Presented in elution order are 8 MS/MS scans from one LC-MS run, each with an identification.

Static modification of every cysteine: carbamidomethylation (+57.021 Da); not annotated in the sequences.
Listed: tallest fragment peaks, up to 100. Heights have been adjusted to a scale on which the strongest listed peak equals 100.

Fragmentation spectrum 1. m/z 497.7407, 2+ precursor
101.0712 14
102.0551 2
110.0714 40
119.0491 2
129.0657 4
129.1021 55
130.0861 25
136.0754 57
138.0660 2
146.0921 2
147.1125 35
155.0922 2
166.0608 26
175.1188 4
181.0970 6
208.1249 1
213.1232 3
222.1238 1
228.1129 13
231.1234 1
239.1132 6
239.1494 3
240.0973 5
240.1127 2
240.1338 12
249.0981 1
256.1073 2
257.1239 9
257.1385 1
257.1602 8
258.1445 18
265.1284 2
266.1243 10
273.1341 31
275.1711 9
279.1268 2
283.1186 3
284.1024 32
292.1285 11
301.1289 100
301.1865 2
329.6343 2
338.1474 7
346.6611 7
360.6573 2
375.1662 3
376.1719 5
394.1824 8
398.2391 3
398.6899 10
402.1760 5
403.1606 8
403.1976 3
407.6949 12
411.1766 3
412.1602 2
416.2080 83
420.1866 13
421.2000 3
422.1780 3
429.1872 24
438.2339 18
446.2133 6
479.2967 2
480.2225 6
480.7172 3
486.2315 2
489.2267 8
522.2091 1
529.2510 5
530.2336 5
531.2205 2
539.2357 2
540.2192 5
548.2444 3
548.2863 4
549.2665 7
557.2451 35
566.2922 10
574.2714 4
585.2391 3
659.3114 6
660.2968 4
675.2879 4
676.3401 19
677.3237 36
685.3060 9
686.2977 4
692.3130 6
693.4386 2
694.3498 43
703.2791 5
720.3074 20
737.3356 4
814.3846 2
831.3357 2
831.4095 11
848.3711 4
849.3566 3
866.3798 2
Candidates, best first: {"YHQQYQK": "99%"}
Mods: none
Precursor error: +0.0 ppm
Cleavages seen: 6 of 6
Species: Homo sapiens
Precursor neutral mass: 993.467 Da
Marked peaks:
imm. Q: 101.0712
imm. H: 110.0714
y1-H2O: 129.1021
y1-NH3: 130.0861
imm. Y: 136.0754
y1: 147.1125
int(QQ): 257.1239
y2-H2O: 257.1602
y2-NH3: 258.1445
int(HQ): 266.1243
a2: 273.1341
y2: 275.1711
b4^2+: 279.1268
b2-H2O: 283.1186
int(QY): 292.1285
b2: 301.1289
b5^2+: 360.6573
int(HQQ): 394.1824
y6-NH3^2+: 407.6949
b3-H2O: 411.1766
b3-NH3: 412.1602
y6^2+: 416.2080
int(QQY): 420.1866
b3: 429.1872
y3: 438.2339
prec-NH3^2+: 489.2267
a4: 529.2510
b4-H2O: 539.2357
b4-NH3: 540.2192
int(QQYQ): 548.2444
y4-NH3: 549.2665
b4: 557.2451
y4: 566.2922
y5-NH3: 677.3237
a5: 692.3130
y5: 694.3498
b5-NH3: 703.2791
b5: 720.3074
y6-NH3: 814.3846
b6-NH3: 831.3357
y6: 831.4095
b6: 848.3711

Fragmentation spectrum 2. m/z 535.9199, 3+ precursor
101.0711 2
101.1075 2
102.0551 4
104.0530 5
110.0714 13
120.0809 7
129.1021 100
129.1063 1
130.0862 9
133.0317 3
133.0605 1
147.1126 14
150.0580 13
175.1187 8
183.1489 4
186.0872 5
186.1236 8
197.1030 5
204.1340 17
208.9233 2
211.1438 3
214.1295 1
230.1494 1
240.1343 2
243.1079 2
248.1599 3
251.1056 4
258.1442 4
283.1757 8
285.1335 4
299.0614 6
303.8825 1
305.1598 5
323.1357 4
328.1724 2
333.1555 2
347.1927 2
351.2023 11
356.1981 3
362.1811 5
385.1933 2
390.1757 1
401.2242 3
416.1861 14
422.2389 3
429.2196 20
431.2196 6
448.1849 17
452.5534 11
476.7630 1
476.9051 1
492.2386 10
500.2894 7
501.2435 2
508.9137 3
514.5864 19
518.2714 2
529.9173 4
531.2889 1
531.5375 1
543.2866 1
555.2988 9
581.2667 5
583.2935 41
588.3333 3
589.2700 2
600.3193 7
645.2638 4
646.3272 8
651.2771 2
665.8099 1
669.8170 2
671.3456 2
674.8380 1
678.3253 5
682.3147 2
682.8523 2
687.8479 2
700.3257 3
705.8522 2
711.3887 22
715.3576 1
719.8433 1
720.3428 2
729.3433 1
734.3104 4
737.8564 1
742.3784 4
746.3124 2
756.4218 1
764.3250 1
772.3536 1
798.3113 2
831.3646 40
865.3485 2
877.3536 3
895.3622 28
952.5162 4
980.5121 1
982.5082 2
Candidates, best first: {"GRNTPGKPM[Oxidation]REDTM": "99%"}
Mods: oxidation on M9
Precursor error: -1.3 ppm
Cleavages seen: 9 of 13
Species: Homo sapiens
Precursor neutral mass: 1604.738 Da
Marked peaks:
imm. K: 101.1075
imm. E: 102.0551
imm. M: 104.0530
y1: 150.0580
b2-NH3: 197.1030
b2: 214.1295
y2: 251.1056
int(PGK): 283.1757
b3: 328.1724
b7-H2O^2+: 347.1927
b7^2+: 356.1981
a4: 401.2242
y7-CH4SO^2+: 416.1861
b4: 429.2196
y7^2+: 448.1849
prec-CH4SO^3+: 514.5864
prec-H2O^3+: 529.9173
a6: 555.2988
b6: 583.2935
y10^2+: 589.2700
int(PM[Oxidation]RED): 645.2638
y5: 651.2771
b12-NH3^2+: 669.8170
b12^2+: 678.3253
b7: 711.3887
b13-H2O^2+: 719.8433
b13-NH3^2+: 720.3428
y6-CH4SO: 734.3104
int(PM[Oxidation]REDT): 746.3124
y6: 798.3113
y7-CH4SO: 831.3646
y7-H2O: 877.3536
y7: 895.3622

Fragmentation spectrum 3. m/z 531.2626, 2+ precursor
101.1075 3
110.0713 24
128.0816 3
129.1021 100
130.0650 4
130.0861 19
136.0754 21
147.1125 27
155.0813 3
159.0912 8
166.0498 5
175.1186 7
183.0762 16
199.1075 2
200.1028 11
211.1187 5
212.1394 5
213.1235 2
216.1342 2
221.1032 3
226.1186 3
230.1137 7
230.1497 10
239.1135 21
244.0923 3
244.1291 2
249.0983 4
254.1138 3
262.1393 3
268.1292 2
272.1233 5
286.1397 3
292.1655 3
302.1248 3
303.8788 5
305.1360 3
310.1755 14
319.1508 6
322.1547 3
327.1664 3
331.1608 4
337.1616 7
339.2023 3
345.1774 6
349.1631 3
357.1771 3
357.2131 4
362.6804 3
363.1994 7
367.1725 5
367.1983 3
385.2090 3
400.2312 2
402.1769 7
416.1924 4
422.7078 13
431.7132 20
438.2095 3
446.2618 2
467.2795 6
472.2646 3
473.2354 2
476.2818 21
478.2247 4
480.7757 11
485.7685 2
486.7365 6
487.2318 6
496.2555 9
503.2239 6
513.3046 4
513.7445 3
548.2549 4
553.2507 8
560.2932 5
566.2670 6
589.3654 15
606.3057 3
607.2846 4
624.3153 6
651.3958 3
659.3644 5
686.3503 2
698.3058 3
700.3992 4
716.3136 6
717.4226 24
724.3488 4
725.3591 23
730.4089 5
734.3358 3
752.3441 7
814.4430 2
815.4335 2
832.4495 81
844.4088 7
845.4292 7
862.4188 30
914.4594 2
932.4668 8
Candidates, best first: {"AQHTQWYK": "99%"}
Mods: none
Precursor error: +1.5 ppm
Cleavages seen: 6 of 7
Species: Homo sapiens
Precursor neutral mass: 1060.511 Da
Marked peaks:
imm. K: 101.1075
imm. H: 110.0713
y1-H2O: 129.1021
y1-NH3: 130.0861
imm. Y: 136.0754
y1: 147.1125
imm. W: 159.0912
b2-NH3: 183.0762
b2: 200.1028
y2-H2O: 292.1655
y2: 310.1755
b3-H2O: 319.1508
b3: 337.1616
int(QHT-H2O): 349.1631
int(QHT): 367.1725
int(TQW): 416.1924
y6-H2O^2+: 422.7078
y6^2+: 431.7132
b4: 438.2095
y7-H2O^2+: 486.7365
y7-NH3^2+: 487.2318
y3: 496.2555
b5-H2O: 548.2549
int(HTQW): 553.2507
b5: 566.2670
y4-H2O: 606.3057
y4-NH3: 607.2846
y4: 624.3153
a6: 724.3488
y5: 725.3591
b6-H2O: 734.3358
b6: 752.3441
y6-H2O: 844.4088
y6: 862.4188

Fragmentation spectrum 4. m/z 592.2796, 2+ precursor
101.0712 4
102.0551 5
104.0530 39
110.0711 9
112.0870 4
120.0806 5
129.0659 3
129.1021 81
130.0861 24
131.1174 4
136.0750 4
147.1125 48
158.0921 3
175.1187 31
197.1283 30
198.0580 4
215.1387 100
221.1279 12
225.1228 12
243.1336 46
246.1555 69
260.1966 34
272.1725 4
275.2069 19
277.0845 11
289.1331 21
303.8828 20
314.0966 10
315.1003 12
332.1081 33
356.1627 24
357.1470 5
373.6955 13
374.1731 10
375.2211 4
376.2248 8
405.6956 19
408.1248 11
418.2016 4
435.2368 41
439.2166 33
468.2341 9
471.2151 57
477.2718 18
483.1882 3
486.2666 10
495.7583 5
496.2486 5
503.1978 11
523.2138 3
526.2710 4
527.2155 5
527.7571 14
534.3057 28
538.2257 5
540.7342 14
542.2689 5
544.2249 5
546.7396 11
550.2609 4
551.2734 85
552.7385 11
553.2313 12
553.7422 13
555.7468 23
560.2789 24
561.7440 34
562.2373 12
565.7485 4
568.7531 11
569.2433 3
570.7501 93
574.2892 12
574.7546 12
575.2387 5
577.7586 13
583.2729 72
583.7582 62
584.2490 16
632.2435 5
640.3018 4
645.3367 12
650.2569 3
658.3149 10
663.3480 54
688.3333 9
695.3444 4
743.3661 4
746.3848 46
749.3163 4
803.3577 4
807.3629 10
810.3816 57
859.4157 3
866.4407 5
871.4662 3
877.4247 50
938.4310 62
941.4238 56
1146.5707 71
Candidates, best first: {"ELMM[Oxidation]EVCKK": "99%"}
Mods: oxidation on M4
Precursor error: -0.0 ppm
Cleavages seen: 8 of 8
Species: Homo sapiens
Precursor neutral mass: 1182.545 Da
Marked peaks:
a1: 102.0551
imm. M: 104.0530
y1-H2O: 129.1021
y1-NH3: 130.0861
y1: 147.1125
a2: 215.1387
b2-H2O: 225.1228
b2: 243.1336
y2: 275.2069
b3-H2O: 356.1627
y6-CH4SO^2+: 373.6955
b3: 374.1731
y6^2+: 405.6956
int(MM[Oxidation]E): 408.1248
y3: 435.2368
y7-CH4SO^2+: 439.2166
y7^2+: 471.2151
y8-CH4SO^2+: 495.7583
b4-H2O: 503.1978
y8^2+: 527.7571
y4: 534.3057
prec-CH4SO^2+: 560.2789
prec-H2O^2+: 583.2729
b5-H2O: 632.2435
y5-H2O: 645.3367
b5: 650.2569
y5: 663.3480
y6-CH4SO: 746.3848
b6: 749.3163
y6: 810.3816
y7-CH4SO: 877.4247
y7: 941.4238

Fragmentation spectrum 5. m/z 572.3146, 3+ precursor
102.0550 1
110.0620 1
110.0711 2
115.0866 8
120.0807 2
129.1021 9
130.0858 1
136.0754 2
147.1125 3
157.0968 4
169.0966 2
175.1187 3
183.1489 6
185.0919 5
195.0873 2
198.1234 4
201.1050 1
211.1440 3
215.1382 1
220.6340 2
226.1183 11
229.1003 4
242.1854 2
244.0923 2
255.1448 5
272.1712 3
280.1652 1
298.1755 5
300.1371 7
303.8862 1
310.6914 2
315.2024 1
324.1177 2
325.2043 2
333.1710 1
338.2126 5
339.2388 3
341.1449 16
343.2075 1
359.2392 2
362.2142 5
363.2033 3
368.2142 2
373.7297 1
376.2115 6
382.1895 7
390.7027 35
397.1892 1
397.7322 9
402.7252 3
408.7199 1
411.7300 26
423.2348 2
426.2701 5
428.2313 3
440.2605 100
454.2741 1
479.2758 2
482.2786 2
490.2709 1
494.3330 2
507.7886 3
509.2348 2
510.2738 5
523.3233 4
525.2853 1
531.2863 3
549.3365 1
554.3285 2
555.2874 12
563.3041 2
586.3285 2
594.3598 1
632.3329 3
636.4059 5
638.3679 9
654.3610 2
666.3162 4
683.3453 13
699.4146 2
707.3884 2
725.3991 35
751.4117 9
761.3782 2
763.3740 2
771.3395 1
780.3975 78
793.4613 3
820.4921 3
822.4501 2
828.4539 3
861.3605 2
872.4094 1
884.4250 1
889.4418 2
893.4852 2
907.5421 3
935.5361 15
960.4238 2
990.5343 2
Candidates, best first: {"SPLKPMAPIPQDPAPR": "99%"}
Mods: none
Precursor error: -1.0 ppm
Cleavages seen: 14 of 15
Species: Homo sapiens
Precursor neutral mass: 1713.922 Da
Marked peaks:
a2: 157.0968
int(AP): 169.0966
y1: 175.1187
int(PL-CO): 183.1489
b2: 185.0919
int(PQ-CO): 198.1234
int(PM-CO): 201.1050
int(PL): 211.1440
y4^2+: 220.6340
int(PQ): 226.1183
int(PM): 229.1003
int(LK): 242.1854
int(QD): 244.0923
y2-NH3: 255.1448
y2: 272.1712
b3-H2O: 280.1652
b3: 298.1755
int(PMA): 300.1371
y6-H2O^2+: 333.1710
int(PLK): 339.2388
int(PQD): 341.1449
y3: 343.2075
b7^2+: 363.2033
y7-NH3^2+: 382.1895
y7^2+: 390.7027
int(PMAP): 397.1892
b8-H2O^2+: 402.7252
b8^2+: 411.7300
y4-NH3: 423.2348
b4: 426.2701
int(KPMA): 428.2313
y4: 440.2605
b10-H2O^2+: 507.7886
int(PQDPA): 509.2348
int(PMAPI): 510.2738
b5: 523.3233
y10^2+: 531.2863
y5: 555.2874
int(PLKPMA): 638.3679
b6: 654.3610
y6-NH3: 666.3162
y6: 683.3453
b7-H2O: 707.3884
b7: 725.3991
y7-NH3: 763.3740
y7: 780.3975
b8: 822.4501
y8: 893.4852
a9: 907.5421
b9: 935.5361
y9: 990.5343
Probably co-isolated: TRLQSLEQETGDIAR (3+), giving y3 359.2392, b5 586.3285, y6 632.3329, b6 699.4146, y7 761.3782, b7 828.4539

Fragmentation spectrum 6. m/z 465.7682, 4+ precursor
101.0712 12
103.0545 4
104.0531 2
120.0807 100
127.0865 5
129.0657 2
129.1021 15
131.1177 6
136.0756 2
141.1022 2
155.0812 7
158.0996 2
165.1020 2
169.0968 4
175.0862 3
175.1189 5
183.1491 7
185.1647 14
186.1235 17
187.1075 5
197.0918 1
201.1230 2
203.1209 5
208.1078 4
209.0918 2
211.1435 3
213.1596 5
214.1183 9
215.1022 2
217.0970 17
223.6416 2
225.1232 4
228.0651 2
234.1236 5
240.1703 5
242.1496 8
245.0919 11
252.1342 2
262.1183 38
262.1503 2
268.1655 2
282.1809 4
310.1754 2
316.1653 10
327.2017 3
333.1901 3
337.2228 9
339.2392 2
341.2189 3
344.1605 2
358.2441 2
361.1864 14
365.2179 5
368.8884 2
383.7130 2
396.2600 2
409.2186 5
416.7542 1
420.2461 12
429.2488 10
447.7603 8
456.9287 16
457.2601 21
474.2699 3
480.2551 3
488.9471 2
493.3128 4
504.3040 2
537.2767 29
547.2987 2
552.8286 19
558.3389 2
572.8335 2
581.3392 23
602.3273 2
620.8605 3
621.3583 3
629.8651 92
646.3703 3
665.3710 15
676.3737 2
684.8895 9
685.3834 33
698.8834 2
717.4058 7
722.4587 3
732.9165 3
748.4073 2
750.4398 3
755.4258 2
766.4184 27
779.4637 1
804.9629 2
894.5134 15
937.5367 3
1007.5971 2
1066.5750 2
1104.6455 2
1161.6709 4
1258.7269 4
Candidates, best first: {"FNVIQPGPIKTKGAFSR": "99%"}
Mods: none
Precursor error: +1.0 ppm
Cleavages seen: 15 of 16
Species: Homo sapiens
Precursor neutral mass: 1859.044 Da
Marked peaks:
imm. Q: 101.0712
imm. F: 120.0807
int(PG-CO): 127.0865
int(GA): 129.0657
int(PG): 155.0812
y1: 175.1189
int(PI-CO): 183.1491
int(VI-CO): 185.1647
int(KG): 186.1235
int(PI): 211.1435
int(VI): 213.1596
int(NV): 214.1183
a2: 234.1236
int(IQ): 242.1496
b2-NH3: 245.0919
int(PGP): 252.1342
b2: 262.1183
y2: 262.1503
int(GPI): 268.1655
int(NVI): 327.2017
y6^2+: 333.1901
int(PIK): 339.2392
int(VIQ): 341.2189
b3-NH3: 344.1605
int(KTK): 358.2441
b3: 361.1864
int(PGPI): 365.2179
y10^3+: 368.8884
y7^2+: 383.7130
int(GPIK): 396.2600
y3: 409.2186
y12^3+: 420.2461
y8^2+: 447.7603
b4: 474.2699
y4: 480.2551
int(PGPIK): 493.3128
y9^2+: 504.3040
y5: 537.2767
y10^2+: 552.8286
y11^2+: 581.3392
b5: 602.3273
y12-H2O^2+: 620.8605
y12-NH3^2+: 621.3583
y12^2+: 629.8651
y6: 665.3710
y13-H2O^2+: 684.8895
y13-NH3^2+: 685.3834
y7-H2O: 748.4073
y14^2+: 750.4398
y7: 766.4184
y8: 894.5134
y9: 1007.5971
y10: 1104.6455
y11: 1161.6709
y12: 1258.7269

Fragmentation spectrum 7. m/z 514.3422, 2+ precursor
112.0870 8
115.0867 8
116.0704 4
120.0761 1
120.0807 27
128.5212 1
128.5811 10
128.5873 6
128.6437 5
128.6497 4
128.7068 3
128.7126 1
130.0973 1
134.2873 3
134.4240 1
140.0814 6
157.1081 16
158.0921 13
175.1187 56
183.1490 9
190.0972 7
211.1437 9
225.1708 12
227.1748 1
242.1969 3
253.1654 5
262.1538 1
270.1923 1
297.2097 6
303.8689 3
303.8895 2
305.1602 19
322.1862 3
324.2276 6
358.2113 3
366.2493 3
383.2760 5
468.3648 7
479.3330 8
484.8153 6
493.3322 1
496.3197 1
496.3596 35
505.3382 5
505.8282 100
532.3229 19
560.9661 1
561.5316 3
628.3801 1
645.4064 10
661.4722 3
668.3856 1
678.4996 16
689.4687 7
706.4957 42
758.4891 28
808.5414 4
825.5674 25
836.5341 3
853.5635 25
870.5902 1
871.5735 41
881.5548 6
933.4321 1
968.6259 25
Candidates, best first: {"RLLLPLFR": "99%"}
Mods: none
Precursor error: -0.4 ppm
Cleavages seen: 7 of 7
Species: Homo sapiens
Precursor neutral mass: 1026.670 Da
Marked peaks:
imm. R-NH3: 112.0870
imm. F: 120.0807
y1-H2O: 157.1081
y1-NH3: 158.0921
y1: 175.1187
int(LP-CO): 183.1490
int(LP): 211.1437
int(LL): 227.1748
a2: 242.1969
b2-NH3: 253.1654
b2: 270.1923
b5^2+: 297.2097
y2-NH3: 305.1602
y2: 322.1862
int(LLP): 324.2276
int(PLF): 358.2113
b3-NH3: 366.2493
b3: 383.2760
a4: 468.3648
b4-NH3: 479.3330
b4: 496.3596
prec-H2O^2+: 505.3382
prec-NH3^2+: 505.8282
y4: 532.3229
y5-NH3: 628.3801
y5: 645.4064
a6: 678.4996
b6-NH3: 689.4687
b6: 706.4957
y6: 758.4891
a7: 825.5674
b7-NH3: 836.5341
b7: 853.5635
y7: 871.5735

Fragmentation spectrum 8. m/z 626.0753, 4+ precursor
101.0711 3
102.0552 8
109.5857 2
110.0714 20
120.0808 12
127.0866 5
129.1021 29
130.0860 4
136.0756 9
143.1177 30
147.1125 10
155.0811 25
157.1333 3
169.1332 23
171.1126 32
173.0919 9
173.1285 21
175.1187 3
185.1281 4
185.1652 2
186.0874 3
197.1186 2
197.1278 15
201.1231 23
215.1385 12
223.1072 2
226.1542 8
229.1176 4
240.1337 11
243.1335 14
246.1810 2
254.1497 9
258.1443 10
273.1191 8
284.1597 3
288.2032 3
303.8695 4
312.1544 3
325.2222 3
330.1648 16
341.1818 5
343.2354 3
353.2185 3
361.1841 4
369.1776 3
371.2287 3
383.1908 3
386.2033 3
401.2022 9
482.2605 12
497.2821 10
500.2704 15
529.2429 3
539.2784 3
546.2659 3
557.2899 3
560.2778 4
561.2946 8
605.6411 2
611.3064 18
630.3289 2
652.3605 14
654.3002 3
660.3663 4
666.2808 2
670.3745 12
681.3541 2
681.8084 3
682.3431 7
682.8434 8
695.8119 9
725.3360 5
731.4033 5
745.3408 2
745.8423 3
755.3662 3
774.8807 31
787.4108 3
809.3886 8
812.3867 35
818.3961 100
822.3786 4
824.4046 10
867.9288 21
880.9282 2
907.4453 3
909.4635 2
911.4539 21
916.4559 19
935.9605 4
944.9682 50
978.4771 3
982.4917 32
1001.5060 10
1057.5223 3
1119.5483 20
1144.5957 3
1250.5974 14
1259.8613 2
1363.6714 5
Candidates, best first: {"VASIEIGPVSGQIMHAVGEEGGHVK": "99%"}
Mods: none
Precursor error: -0.9 ppm
Cleavages seen: 19 of 24
Species: Homo sapiens
Precursor neutral mass: 2500.272 Da
Marked peaks:
imm. Q: 101.0711
imm. E: 102.0552
imm. H: 110.0714
int(GP-CO): 127.0866
y1-H2O: 129.1021
y1-NH3: 130.0860
a2: 143.1177
y1: 147.1125
int(GP): 155.0811
int(PV-CO): 169.1332
b2: 171.1126
int(SI-CO): 173.1285
int(GQ): 186.0874
int(PV): 197.1278
int(SI): 201.1231
int(IE-CO): 215.1385
b3-H2O: 240.1337
int(IE): 243.1335
y2: 246.1810
int(GPV): 254.1497
b3: 258.1443
int(SGQ): 273.1191
int(PVS): 284.1597
int(SIE-H2O): 312.1544
int(SIE): 330.1648
int(GPVS): 341.1818
a4: 343.2354
b4-H2O: 353.2185
y7-H2O^2+: 369.1776
b4: 371.2287
int(SGQI): 386.2033
int(ASIE): 401.2022
b5-H2O: 482.2605
y5: 497.2821
b5: 500.2704
y11^2+: 560.2778
y18^3+: 611.3064
b7-H2O: 652.3605
b7: 670.3745
y13^2+: 682.3431
y13^2+ iso1: 682.8434
y7: 755.3662
y15^2+: 774.8807
b16-NH3^2+: 787.4108
y16-H2O^2+: 809.3886
y8: 812.3867
y16^2+: 818.3961
y17^2+: 867.9288
y18-H2O^2+: 907.4453
y9: 911.4539
y18^2+: 916.4559
y19-H2O^2+: 935.9605
y19^2+: 944.9682
y10: 982.4917
y20^2+: 1001.5060
y21-NH3^2+: 1057.5223
y11: 1119.5483
y12: 1250.5974
y13: 1363.6714

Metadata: The origin of the sample is Homo sapiens. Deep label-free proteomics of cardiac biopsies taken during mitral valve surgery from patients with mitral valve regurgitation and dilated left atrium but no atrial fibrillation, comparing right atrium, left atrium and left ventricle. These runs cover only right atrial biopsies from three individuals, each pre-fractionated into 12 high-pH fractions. Experimental condition: material: right atrium biopsy; clinical group: mitral valve regurgitation; fraction: 8. The protease here was trypsin. Data were collected with HCD fragmentation on Q Exactive.